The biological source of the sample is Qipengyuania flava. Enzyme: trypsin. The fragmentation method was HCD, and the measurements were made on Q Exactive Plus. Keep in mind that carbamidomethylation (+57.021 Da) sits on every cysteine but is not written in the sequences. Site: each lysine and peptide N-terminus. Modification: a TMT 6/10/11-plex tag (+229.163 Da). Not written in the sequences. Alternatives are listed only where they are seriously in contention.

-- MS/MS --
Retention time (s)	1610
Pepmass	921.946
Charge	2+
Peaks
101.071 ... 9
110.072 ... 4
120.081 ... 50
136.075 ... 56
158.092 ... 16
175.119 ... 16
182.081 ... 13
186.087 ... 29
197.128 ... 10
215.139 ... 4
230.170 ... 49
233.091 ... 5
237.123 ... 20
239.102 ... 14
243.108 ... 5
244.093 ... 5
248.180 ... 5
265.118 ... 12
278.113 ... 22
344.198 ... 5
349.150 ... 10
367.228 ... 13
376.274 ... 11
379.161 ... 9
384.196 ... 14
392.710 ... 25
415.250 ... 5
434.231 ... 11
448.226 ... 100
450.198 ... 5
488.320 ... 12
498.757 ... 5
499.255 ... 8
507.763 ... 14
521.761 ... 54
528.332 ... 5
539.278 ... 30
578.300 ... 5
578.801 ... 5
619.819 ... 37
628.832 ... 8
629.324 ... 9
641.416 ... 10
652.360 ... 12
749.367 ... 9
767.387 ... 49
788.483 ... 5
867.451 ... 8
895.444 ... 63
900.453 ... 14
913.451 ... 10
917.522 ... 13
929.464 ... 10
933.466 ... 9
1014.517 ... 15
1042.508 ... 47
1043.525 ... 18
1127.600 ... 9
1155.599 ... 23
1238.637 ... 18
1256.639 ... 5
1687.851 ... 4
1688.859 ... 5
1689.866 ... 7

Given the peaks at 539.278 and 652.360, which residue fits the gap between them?
The gap is 113.082, which matches leucine or isoleucine (L/I), residue mass 113.084.

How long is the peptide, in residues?
Its length is 14 residues.

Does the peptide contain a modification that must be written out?
No reportable modification.

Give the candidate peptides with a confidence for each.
{"HGDLDQFLTYNAGY": "99%"}

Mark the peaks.
895.444	b6
136.075	immonium Y
521.761	b7^2
120.081	immonium F
230.170	cleaved tag
767.387	b5
1042.508	b7
619.819	b9-H2O^2
539.278	b3
186.087	NA internal
1155.599	b8
278.113	YN internal
237.123	TY-CO internal
1238.637	b9-H2O
158.092	NA-CO internal
1014.517	a7
239.102	y2
182.081	y1
367.228	b1
652.360	b4
265.118	TY internal
349.150	YNA internal
197.128	LT-H2O internal
101.071	immonium Q
379.161	TYN internal
1127.600	a8
867.451	a6
628.832	b9^2
1256.639	b9
450.198	TYNA internal
243.108	NAG internal
244.093	DQ internal
578.801	b8^2+i
578.300	b8^2
215.139	LT internal
110.072	immonium H

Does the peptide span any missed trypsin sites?
No site was missed.

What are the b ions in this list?
b1, b3, b4, b5, b6, b7, b8 and b9.